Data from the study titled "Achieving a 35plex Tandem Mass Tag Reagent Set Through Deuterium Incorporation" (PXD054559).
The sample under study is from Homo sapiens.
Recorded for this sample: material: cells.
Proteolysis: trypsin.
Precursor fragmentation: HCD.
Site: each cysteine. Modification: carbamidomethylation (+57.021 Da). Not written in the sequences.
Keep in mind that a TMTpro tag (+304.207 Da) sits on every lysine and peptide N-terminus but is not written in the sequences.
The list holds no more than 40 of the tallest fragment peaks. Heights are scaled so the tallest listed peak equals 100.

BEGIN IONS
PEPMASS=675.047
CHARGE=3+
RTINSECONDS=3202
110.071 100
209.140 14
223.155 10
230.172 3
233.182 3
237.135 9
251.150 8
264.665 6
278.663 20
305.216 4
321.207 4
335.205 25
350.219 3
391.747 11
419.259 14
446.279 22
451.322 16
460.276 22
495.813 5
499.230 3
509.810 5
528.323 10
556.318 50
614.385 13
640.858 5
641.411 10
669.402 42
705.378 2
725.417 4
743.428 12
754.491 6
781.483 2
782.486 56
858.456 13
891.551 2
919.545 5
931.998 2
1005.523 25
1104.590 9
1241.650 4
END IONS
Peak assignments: y1 +K = 451.322, y2 +Y = 614.385, y3 +E = 743.428, y4 +D = 858.456, y5 +F = 1005.523, y6 +V = 1104.590, y7 +H = 1241.650, b1 +N = 419.259, b2 +H = 556.318, b2^2 = 278.663, b3 +L = 669.402, b3^2 = 335.205, b4 +L = 782.486, b4^2 = 391.747, b5 +H = 919.545, b5^2 = 460.276, b6^2 +V = 509.810, b8^2 +FD = 640.858, b9^2 +E = 705.378, y3-H2O = 725.417, a2 = 528.323, a3 = 641.411, a4 = 754.491, a5 = 891.551, int. HV-CO = 209.140, int. HL-CO = 223.155, int. HV = 237.135, int. HL = 251.150, int. LHV = 350.219, int. HVFD = 499.230, imm(H) = 110.071, tag ion = 305.216
Proposed peptides: {"NHLLHVFDEYK": "very strong"}
Chemical formula: C82[13C]14H145N19[15N]4O24; Intensity explained: 92%; Protein match: Annexin A4 (ANXA4, P09525); Residues: 203-213; Protein's organism: Homo sapiens; Precursor neutral mass: 2022.119 Da